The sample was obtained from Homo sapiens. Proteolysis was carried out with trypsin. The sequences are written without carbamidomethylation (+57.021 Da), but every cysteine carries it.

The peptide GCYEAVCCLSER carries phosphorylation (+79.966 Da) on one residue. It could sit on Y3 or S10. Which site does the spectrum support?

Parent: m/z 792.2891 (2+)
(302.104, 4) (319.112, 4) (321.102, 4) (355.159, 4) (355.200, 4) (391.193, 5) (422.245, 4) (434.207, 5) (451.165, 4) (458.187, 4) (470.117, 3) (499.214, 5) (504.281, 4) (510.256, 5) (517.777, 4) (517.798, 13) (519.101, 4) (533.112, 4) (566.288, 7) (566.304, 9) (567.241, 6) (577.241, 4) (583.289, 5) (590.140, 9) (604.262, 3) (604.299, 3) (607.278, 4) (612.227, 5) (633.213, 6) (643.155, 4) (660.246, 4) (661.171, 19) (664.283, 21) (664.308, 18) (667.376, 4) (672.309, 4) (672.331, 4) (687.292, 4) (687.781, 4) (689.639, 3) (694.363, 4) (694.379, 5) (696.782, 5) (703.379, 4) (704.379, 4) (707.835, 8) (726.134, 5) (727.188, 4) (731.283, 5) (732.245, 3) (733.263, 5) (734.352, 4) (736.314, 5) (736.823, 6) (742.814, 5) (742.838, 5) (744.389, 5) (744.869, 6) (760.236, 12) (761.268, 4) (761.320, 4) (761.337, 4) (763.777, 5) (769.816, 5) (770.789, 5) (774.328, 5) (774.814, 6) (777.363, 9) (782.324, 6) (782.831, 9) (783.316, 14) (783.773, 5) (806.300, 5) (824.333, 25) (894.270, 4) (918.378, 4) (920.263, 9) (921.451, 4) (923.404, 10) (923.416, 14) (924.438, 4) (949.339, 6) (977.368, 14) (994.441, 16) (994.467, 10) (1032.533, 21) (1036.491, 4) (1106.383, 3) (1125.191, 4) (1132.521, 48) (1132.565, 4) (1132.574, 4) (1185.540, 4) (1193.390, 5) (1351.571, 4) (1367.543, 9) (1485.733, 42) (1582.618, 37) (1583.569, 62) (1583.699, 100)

Placement on Y3 fits b5 at 661.171, y5 at 664.308 and y6 at 824.333; placement on S10 does not. The modification is on Y3: GCY(+79.97)EAVCCLSER.

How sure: near certain
Matched peaks:
391.193	y3
504.281	y4
590.140	b4
643.155	b5-H2O
661.171	b5
664.308	y5
732.245	a6
760.236	b6
763.777	y11^2
783.773	precursor-NH3^2
824.333	y6
920.263	b7
923.404	y7
994.441	y8
1193.390	b9
1583.569	precursor